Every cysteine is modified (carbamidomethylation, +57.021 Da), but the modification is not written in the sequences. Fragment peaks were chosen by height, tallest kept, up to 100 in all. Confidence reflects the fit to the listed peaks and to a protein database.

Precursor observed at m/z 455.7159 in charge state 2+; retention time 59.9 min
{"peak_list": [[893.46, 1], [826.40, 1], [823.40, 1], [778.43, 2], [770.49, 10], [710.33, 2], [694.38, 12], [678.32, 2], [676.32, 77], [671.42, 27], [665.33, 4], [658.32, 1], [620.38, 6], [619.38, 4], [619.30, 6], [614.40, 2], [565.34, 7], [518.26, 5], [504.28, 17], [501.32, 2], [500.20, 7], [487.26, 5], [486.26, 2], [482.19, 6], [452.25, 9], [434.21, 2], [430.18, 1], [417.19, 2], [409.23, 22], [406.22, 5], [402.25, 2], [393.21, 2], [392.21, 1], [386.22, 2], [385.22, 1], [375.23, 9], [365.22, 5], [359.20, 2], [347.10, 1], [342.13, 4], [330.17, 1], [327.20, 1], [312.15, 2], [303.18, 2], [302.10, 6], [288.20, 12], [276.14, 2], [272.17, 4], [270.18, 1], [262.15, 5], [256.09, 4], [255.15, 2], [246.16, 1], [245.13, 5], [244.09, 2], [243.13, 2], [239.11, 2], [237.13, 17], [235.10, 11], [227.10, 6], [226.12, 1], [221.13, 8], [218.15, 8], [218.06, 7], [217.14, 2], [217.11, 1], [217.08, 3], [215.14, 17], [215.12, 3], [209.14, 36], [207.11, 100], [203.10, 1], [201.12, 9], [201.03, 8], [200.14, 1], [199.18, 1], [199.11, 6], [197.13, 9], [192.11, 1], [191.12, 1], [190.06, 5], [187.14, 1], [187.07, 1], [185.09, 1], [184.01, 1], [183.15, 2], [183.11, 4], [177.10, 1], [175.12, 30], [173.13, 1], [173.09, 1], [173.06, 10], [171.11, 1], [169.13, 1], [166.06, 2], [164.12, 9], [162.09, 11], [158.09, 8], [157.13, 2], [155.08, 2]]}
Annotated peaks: 175.12 y1+ +R, 262.15 y2+ +S, 375.23 y3+ +L, 504.28 y4+ +E, 619.30 y5+ +D, 676.32 y6+ +G, 823.40 y7+ +F, 235.10 b2+ +SF, 158.09 y1-NH3+, 245.13 y2-NH3+, 486.26 y4-H2O+, 658.32 y6-H2O+, 207.11 a2+, 173.06 internal GD, 173.13 internal LS-CO, 183.11 internal LS-H2O, 201.12 internal LS, 215.14 internal EL-CO, 243.13 internal EL, 302.10 internal GDE
Sequence: SFGDELSR [confident, 99%]
Chemical formula: C38H59N11O15
Calculated monoisotopic mass: 909.4192 Da
Precursor mass error: -2.2 ppm
Explained intensity: 47%
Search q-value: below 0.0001
Neutral mass: 909.417 Da
Residues whose order the peaks leave open: none
Likely also present: HVGIVGLGR, charge 2, m/z 454.28; its peaks: 237.13 b2+, 402.25 y4+, 501.32 y5+, 614.40 y6+, 671.42 y7+, 770.49 y8+

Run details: Species listed for the study: Alteromonas macleodii and Ruegeria pomeroyi DSS-3. Sample conditions: strain: DSS-3; material: cells; medium: acetate. Digestion enzyme: trypsin. Acquisition was done on Orbitrap Fusion.